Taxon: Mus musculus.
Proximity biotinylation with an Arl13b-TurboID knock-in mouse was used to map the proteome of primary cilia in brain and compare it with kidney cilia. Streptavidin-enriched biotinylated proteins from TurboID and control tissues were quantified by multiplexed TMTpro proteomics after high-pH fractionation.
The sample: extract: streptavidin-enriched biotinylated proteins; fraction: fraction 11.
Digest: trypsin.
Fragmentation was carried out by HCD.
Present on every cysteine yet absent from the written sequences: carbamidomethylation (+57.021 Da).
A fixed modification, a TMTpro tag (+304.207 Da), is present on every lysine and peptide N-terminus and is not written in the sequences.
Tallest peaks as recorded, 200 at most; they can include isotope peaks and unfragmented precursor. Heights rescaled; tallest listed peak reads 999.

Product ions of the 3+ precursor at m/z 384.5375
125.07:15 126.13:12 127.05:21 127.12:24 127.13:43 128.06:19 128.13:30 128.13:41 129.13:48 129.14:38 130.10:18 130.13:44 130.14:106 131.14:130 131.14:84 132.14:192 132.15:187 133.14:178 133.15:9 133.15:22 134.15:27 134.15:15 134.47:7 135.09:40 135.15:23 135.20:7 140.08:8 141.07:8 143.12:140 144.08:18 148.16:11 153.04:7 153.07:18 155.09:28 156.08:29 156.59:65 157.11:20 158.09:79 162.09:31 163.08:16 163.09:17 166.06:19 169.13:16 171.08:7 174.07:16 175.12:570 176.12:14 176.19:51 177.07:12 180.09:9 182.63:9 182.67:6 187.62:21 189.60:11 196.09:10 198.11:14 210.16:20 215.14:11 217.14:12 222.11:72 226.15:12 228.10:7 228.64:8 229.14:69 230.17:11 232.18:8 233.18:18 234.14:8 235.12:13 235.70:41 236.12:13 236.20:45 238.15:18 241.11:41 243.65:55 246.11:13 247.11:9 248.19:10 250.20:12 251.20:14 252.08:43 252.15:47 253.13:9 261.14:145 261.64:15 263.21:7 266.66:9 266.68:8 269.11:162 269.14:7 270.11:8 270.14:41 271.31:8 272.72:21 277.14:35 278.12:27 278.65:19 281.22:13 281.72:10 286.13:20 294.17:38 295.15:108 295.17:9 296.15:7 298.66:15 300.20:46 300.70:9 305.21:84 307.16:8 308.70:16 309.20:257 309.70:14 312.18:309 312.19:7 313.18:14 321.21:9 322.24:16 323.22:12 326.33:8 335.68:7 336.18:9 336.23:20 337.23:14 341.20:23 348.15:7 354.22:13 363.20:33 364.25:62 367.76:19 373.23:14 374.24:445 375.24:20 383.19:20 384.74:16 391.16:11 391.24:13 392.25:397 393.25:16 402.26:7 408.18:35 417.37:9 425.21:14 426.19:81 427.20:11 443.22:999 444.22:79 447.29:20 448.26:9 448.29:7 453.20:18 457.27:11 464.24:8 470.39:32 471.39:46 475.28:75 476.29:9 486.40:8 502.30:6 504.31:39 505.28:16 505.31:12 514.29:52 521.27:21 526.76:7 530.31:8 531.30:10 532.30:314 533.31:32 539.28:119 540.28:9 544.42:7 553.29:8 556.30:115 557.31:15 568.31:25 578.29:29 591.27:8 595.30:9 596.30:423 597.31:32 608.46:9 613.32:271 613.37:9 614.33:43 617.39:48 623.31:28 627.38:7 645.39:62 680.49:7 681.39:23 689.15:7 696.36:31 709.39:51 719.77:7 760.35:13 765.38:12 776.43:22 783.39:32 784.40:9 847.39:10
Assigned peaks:
443.22 y3
175.12 y1
596.30 b3
392.25 b1
532.30 b3-CH4SO
312.18 y2
613.32 y5
132.14 tag reporter
132.15 tag reporter
133.14 tag reporter
269.11 internal MH
131.14 tag reporter
539.28 b2
556.30 y4
295.15 y2-NH3
130.14 tag reporter
305.21 intact tag
131.14 tag reporter
426.19 y3-NH3
444.22 y3 M+1
158.09 y1-NH3
475.28 b2-CH4SO
222.11 y3++
156.59 y2++
364.25 a1
645.39 b4-CH4SO
709.39 b4
129.13 tag reporter
130.13 tag reporter
127.13 tag reporter
614.33 y5 M+1
128.13 tag reporter
270.14 y4-NH3++
241.11 internal MH-CO
294.17 y2-H2O
129.14 tag reporter
363.20 parent-CH4SO+++
533.31 b3-CH4SO M+1
597.31 b3 M+1
696.36 y6-CH4SO
128.13 tag reporter
578.29 b3-H2O
134.15 tag reporter
568.31 a3
127.12 tag reporter
681.39 a4
135.15 tag reporter
133.15 tag reporter
776.43 b5-CH4SO
521.27 b2-H2O
157.11 y1-H2O
278.65 y4++
393.25 b1 M+1
557.31 y4 M+1
298.66 y5-NH3++
134.15 tag reporter
425.21 y3-H2O
176.12 y1 M+1
313.18 y2 M+1
760.35 y6
126.13 tag reporter
427.20 y3-NH3 M+1
476.29 b2-CH4SO M+1
133.15 tag reporter
540.28 b2 M+1
270.11 internal MH M+1
307.16 y5++
296.15 y2-NH3 M+1
Proposed sequence: SM[Oxidation]GIMHR (secure, 99%)
Elemental formula: C41[13C]7H83N13[15N]2O13S2 | Monoisotopic mass: 1150.5912 Da | Precursor mass error: -0.4 ppm | Bonds covered: 6 of 6 | Source protein: Casein kinase II subunit alpha (Csnk2a1, Q60737) | Position in protein: 149-155 | Observed mass: 1150.591 Da | Cleavage: one end was not made by the enzyme